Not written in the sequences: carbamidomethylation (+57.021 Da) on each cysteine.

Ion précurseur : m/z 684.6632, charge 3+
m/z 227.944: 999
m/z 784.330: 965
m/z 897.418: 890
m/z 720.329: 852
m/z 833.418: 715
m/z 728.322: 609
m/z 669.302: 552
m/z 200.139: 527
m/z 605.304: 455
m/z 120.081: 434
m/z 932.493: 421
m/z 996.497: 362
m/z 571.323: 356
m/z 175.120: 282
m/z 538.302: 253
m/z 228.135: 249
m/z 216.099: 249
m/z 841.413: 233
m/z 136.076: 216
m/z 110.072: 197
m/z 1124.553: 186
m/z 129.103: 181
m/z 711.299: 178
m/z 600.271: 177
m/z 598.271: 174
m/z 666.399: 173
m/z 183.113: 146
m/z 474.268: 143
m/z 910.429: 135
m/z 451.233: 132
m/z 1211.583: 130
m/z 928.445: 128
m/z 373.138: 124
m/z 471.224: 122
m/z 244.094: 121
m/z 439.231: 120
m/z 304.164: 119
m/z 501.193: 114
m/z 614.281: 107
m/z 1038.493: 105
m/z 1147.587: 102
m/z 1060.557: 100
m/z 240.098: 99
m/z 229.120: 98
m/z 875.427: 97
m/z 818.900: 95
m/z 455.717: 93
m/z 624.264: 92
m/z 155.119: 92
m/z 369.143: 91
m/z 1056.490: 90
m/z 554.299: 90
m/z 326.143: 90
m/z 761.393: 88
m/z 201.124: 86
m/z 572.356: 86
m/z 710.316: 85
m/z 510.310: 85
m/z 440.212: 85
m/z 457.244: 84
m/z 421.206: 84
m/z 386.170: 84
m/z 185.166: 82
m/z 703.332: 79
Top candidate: NLDQEQLSQVLDAM(+15.99)FER (confident)
Mods: oxidation on M14 | Monoisotopic mass: 2050.9630 Da | Backbone bonds with an ion: 14 of 16 | Precursor neutral mass: 2050.968 Da | Stretches of unproven order: N1-L2, D3-Q4
What each peak is:
ion	m/z
immonium F	120.081
y1	175.120
internal-LS-H2O	183.113
a2	200.139
internal-LS	201.124
internal-SQ	216.099
b2	228.135
internal-LD	229.120
internal-DQ	244.094
y2	304.164
b3-NH3	326.143
internal-DQE	373.138
internal-QEQ	386.170
y7-H2O++	440.212
y3	451.233
internal-QLSQ	457.244
b4	471.224
y4	598.271
b5	600.271
y5-CH4SO	605.304
y5	669.302
b6-H2O	710.316
b6-NH3	711.299
b6	728.322
y6	784.330
y7-CH4SO	833.418
b7	841.413
y7	897.418
b8-H2O	910.429
b8	928.445
y8-CH4SO	932.493
y8	996.497
b9-H2O	1038.493
b9	1056.490
y9-CH4SO	1060.557
y9	1124.553
y10-CH4SO	1147.587
y10	1211.583

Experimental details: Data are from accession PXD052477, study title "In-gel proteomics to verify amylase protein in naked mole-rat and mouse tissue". The study covers Mus musculus and Heterocephalus glaber. Recorded for this sample: extract: in-gel tryptic digest. The protease here was trypsin. Fragment spectra were generated by HCD and measured on Orbitrap Exploris 480.